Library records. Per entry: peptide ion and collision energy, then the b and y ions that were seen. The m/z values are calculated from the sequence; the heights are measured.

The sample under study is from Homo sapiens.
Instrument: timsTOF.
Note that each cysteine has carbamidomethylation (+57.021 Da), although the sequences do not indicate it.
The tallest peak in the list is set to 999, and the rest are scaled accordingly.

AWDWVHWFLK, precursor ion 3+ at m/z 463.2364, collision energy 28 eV
[260.197,590] "y(2)"
[373.151,409] "b(3)"
[407.265,559] "y(3)"
[565.793,999] "y(8)++"
[593.345,614] "y(4)"
[730.404,582] "y(5)"
[829.472,527] "y(6)"

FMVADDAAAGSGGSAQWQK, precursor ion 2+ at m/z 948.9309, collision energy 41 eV
[279.116,288] "b(2)"
[378.185,999] "b(3)"
[449.222,333] "b(4)"
[461.251,237] "y(3)"
[564.249,493] "b(5)"
[589.309,551] "y(4)"
[660.346,307] "y(5)"
[679.276,320] "b(6)"
[747.378,211] "y(6)"
[750.313,416] "b(7)"
[804.400,577] "y(7)"
[821.350,480] "b(8)"
[861.421,333] "y(8)"
[892.387,429] "b(9)"
[948.453,506] "y(9)"
[949.408,429] "b(10)"
[1005.475,474] "y(10)"
[1036.440,762] "b(11)"
[1076.512,442] "y(11)"
[1147.549,500] "y(12)"
[1218.586,384] "y(13)"
[1333.613,307] "y(14)"
[1448.640,237] "y(15)"
[1519.677,179] "y(16)"

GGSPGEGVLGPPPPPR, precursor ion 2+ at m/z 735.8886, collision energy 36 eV
[272.172,237] "y(2)"
[369.224,320] "y(3)"
[466.277,211] "y(4)"
[485.199,282] "b(6)"
[542.221,147] "b(7)"
[563.330,208] "y(5)"
[641.289,352] "b(8)"
[660.383,483] "y(6)"
[717.404,471] "y(7)"
[754.373,355] "b(9)"
[811.394,186] "b(10)"
[830.488,999] "y(8)"
[908.447,336] "b(11)"
[929.557,199] "y(9)"
[986.578,285] "y(10)"
[1005.500,253] "b(12)"
[1102.553,458] "b(13)"
[1115.621,234] "y(11)"
[1172.642,240] "y(12)"
[1199.605,269] "b(14)"
[1269.695,115] "y(13)"

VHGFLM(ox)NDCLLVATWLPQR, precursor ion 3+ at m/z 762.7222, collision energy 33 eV
[237.135,763] "b(2)"
[303.178,300] "y(2)"
[400.230,293] "y(3)"
[400.724,414] "y(6)++"
[465.711,150] "b(8)++"
[485.777,728] "y(8)++"
[513.314,599] "y(4)"
[554.309,378] "b(5)"
[602.268,706] "b(10)++"
[658.810,657] "b(11)++"
[699.394,535] "y(5)"
[701.344,414] "b(6)"
[708.344,806] "b(12)++"
[736.390,714] "y(12)++"
[794.387,271] "b(14)++"
[800.441,999] "y(6)"
[871.478,856] "y(7)"
[887.426,250] "b(15)++"
[943.968,435] "b(16)++"
[970.547,300] "y(8)"
[1025.516,428] "y(17)++"
[1083.631,442] "y(9)"
[1203.529,285] "b(10)"
[1316.613,314] "b(11)"
[1486.718,342] "b(13)"

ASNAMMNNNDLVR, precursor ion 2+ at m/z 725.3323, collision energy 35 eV
[273.119,318] "b(3)"
[274.187,289] "y(2)"
[344.156,594] "b(4)"
[387.271,289] "y(3)"
[475.197,376] "b(5)"
[502.298,234] "y(4)"
[606.237,188] "b(6)"
[616.341,272] "y(5)"
[730.384,347] "y(6)"
[834.323,184] "b(8)"
[844.427,522] "y(7)"
[975.468,999] "y(8)"
[1106.508,698] "y(9)"
[1176.477,435] "b(11)"
[1177.545,213] "y(10)"
[1275.546,410] "b(12)"
[1291.588,100] "y(11)"

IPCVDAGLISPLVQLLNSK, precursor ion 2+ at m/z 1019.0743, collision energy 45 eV
[211.144,317] "b(2)"
[348.188,999] "y(3)"
[371.175,276] "b(3)"
[461.272,473] "y(4)"
[470.243,645] "b(4)"
[574.356,203] "y(5)"
[585.270,364] "b(5)"
[656.307,848] "b(6)"
[702.414,500] "y(6)"
[713.329,364] "b(7)"
[801.483,229] "y(7)"
[826.413,193] "b(8)"
[939.497,494] "b(9)"
[1011.620,999] "y(9)"
[1026.529,541] "b(10)"
[1098.652,536] "y(10)"
[1211.736,286] "y(11)"
[1236.666,307] "b(12)"
[1324.820,270] "y(12)"
[1335.734,255] "b(13)"
[1381.841,193] "y(13)"
[1452.878,458] "y(14)"
[1567.905,338] "y(15)"
[1689.961,239] "b(16)"

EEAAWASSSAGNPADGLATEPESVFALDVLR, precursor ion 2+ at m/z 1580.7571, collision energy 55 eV
[502.298,639] "y(4)"
[587.246,380] "b(5)"
[615.382,999] "y(5)"
[745.315,719] "b(7)"
[990.416,390] "b(10)"
[1047.438,909] "b(11)"
[1161.481,490] "b(12)"
[1245.684,370] "y(11)"
[1374.726,959] "y(12)"
[1444.598,959] "b(15)"
[1546.811,649] "y(14)"
[1614.703,300] "b(17)"
[1685.740,440] "b(18)"

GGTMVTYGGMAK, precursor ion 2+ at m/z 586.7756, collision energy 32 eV
[216.098,200] "b(3)"
[347.138,68] "b(4)"
[349.190,184] "y(3)"
[406.212,252] "y(4)"
[446.207,380] "b(5)"
[463.233,223] "y(5)"
[547.254,147] "b(6)"
[626.297,275] "y(6)"
[727.344,506] "y(7)"
[767.339,169] "b(8)"
[826.413,999] "y(8)"
[957.453,178] "y(9)"
[1026.438,68] "b(11)"
[1058.501,70] "y(10)"

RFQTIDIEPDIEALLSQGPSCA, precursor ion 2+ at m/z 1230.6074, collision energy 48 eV
[250.086,78] "y(2)"
[304.177,125] "b(2)"
[337.118,186] "y(3)"
[432.235,106] "b(3)"
[434.170,368] "y(4)"
[491.192,999] "y(5)"
[533.283,61] "b(4)"
[619.250,88] "y(6)"
[646.367,163] "b(5)"
[706.282,477] "y(7)"
[761.394,138] "b(6)"
[819.367,304] "y(8)"
[874.478,289] "b(7)"
[932.451,80] "y(9)"
[1003.488,178] "y(10)"
[1003.521,361] "b(8)"
[1100.573,99] "b(9)"
[1132.530,145] "y(11)"
[1215.600,109] "b(10)"
[1245.614,61] "y(12)"
[1328.684,40] "b(11)"
[1457.694,193] "y(14)"
[1457.727,71] "b(12)"
[1528.764,139] "b(13)"
[1586.737,44] "y(15)"
[1641.848,54] "b(14)"

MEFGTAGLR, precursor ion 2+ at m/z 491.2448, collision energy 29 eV
[261.090,114] "b(2)"
[288.203,29] "y(2)"
[345.224,76] "y(3)"
[408.159,53] "b(3)"
[416.262,83] "y(4)"
[465.180,18] "b(4)"
[517.309,144] "y(5)"
[574.331,512] "y(6)"
[694.286,26] "b(7)"
[721.399,999] "y(7)"
[850.442,317] "y(8)"